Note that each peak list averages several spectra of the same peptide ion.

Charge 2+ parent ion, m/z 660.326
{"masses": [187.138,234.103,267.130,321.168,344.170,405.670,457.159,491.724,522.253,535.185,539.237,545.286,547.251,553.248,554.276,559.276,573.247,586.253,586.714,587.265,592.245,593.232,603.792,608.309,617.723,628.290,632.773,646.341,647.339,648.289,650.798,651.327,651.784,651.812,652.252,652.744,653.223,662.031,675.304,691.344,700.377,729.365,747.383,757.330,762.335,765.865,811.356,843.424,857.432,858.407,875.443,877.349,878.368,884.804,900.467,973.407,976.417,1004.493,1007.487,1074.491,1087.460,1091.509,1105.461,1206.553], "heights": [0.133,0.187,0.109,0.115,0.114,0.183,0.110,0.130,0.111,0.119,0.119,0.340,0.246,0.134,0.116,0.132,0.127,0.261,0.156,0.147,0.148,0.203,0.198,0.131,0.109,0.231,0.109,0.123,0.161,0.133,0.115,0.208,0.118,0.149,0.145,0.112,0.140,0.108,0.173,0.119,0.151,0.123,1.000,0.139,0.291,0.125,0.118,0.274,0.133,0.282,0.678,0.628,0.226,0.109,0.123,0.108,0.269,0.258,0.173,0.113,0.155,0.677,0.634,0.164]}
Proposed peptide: LDSEQTTLEQR
Estimated confidence: very strong
Calculated monoisotopic mass: 1318.6365 Da
Intensity explained: 37%
Residues the ladder does not order: L8-R11
Marked peaks:
m/z 545.286: y4
m/z 646.341: y5 +T
m/z 747.383: y6 +T
m/z 875.443: y7 +Q
m/z 1004.493: y8 +E
m/z 1091.509: y9 +S
m/z 1206.553: y10 +D
m/z 603.792: y10²⁺
m/z 573.247: b5
m/z 729.365: y6-H2O
m/z 857.432: y7-H2O
m/z 858.407: y7-NH3
m/z 1074.491: y9-NH3
m/z 757.330: b7-H2O
m/z 651.327: prec-H2O²⁺
m/z 651.812: prec-NH3²⁺
m/z 344.170: int TLE

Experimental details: Sample from Zea mays. Frag. method: CID.